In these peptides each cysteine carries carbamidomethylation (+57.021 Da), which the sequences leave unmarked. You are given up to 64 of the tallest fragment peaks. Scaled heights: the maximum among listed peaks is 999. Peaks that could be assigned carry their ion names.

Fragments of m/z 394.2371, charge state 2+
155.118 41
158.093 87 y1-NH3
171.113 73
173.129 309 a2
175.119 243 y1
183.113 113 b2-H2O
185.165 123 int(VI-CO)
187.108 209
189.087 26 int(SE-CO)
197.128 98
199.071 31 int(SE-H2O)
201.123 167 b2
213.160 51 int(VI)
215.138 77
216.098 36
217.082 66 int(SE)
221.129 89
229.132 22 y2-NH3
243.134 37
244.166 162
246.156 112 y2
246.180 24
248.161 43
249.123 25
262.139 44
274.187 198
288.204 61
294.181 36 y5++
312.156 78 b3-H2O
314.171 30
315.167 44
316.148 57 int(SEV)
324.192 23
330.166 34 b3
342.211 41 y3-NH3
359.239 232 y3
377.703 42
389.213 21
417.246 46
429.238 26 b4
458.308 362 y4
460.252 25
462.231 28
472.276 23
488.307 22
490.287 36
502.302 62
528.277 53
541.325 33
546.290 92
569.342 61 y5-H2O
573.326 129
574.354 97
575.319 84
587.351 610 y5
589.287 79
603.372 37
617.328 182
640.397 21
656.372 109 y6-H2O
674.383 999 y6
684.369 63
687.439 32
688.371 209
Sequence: LSEVIAR (almost certain, 99%)
Mods: none; Molecular formula: C34H62N10O11; Explained intensity: 59%; Cleavages seen: 6 of 6; From protein: Succinyl-CoA ligase beta subunit (sucC1, O67330); Neutral mass: 786.460 Da; Order not shown by the fragments: none

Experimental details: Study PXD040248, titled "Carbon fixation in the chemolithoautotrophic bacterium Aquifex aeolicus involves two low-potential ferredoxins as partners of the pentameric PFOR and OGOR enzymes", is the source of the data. This one is from Aquifex aeolicus. The enzyme used for digestion was trypsin. Setup: Q Exactive, HCD.